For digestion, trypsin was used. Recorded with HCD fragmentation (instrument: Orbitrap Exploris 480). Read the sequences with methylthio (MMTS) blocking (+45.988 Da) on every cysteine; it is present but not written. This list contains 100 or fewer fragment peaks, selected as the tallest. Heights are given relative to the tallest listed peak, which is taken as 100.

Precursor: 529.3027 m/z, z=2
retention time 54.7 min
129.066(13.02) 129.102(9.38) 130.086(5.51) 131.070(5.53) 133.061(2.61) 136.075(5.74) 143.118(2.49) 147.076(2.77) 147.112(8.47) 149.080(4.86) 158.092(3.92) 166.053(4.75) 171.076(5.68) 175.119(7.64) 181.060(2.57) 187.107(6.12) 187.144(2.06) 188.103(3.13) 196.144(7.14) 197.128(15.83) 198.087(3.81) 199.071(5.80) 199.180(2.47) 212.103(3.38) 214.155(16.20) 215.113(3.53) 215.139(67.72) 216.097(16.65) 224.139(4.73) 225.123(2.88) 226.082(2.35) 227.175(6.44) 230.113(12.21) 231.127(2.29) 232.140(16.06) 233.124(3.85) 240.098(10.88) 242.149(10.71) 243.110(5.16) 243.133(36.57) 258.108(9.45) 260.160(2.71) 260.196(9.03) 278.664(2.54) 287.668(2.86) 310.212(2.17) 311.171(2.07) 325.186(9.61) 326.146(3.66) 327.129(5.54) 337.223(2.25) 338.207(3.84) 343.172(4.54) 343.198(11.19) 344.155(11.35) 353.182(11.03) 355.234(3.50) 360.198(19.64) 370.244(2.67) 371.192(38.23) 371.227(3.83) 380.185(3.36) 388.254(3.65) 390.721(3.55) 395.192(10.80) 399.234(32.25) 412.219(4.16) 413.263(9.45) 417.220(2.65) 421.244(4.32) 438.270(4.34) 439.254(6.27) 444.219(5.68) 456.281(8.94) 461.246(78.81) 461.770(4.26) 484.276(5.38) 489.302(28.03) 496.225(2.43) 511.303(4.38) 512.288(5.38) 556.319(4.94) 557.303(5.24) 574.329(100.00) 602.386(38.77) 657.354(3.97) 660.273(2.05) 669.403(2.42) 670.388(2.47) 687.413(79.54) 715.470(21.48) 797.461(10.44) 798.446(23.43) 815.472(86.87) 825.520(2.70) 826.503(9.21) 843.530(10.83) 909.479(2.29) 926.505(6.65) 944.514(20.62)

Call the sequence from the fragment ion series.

Precursor m/z 529.3027 at 2+ works out to 1056.591 Da neutral mass.

Stepping through the y ions from the C-terminus, beginning from water plus a proton (19.018):
y1 175.119: +156.101 = R
y2 232.140: +57.021 = G
y3 360.198: +128.058 = Q
y4 461.246: +101.048 = T
y5 574.329: +113.083 = L/I
y6 687.413: +113.084 = L/I
y7 815.472: +128.059 = Q
y8 944.514: +129.042 = E
Intact peptide (MH+) less the final y ion: 113.08 = L/I

The b series goes from the N-terminus, and its starting value is a proton (1.007):
b2 243.133: +242.126 = perhaps E + L/I, or K + N (order unknown)
b3 371.192: +128.059 = Q
b4 484.276: +113.084 = L/I

Calculated mass 1056.593 Da; matched peptide LEQLLTQGR. The masses do not tell L from I, so that choice is not read from the ladders.

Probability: 0.99
Fragment ions: 158.092 -> y1-17, 175.119 -> y1, 199.180 -> int(LL-28), 212.103 -> int(TQ-18), 214.155 -> int(QL-28), 215.113 -> y2-17, 215.139 -> a2, 225.123 -> b2-18, 227.175 -> int(LL), 230.113 -> int(TQ), 231.127 -> y4(2+), 232.140 -> y2, 240.098 -> int(EQ-18), 242.149 -> int(QL), 243.133 -> b2, 258.108 -> int(EQ), 278.664 -> y5-18(2+), 287.668 -> y5(2+), 343.172 -> y3-17, 343.198 -> a3, 353.182 -> b3-18, 355.234 -> int(QLL), 360.198 -> y3, 371.192 -> b3, 399.234 -> y7-18(2+), 444.219 -> y4-17, 456.281 -> a4, 461.246 -> y4, 484.276 -> b4, 556.319 -> y5-18, 557.303 -> y5-17, 574.329 -> y5, 669.403 -> y6-18, 670.388 -> y6-17, 687.413 -> y6, 797.461 -> y7-18, 798.446 -> y7-17, 815.472 -> y7, 926.505 -> y8-18, 944.514 -> y8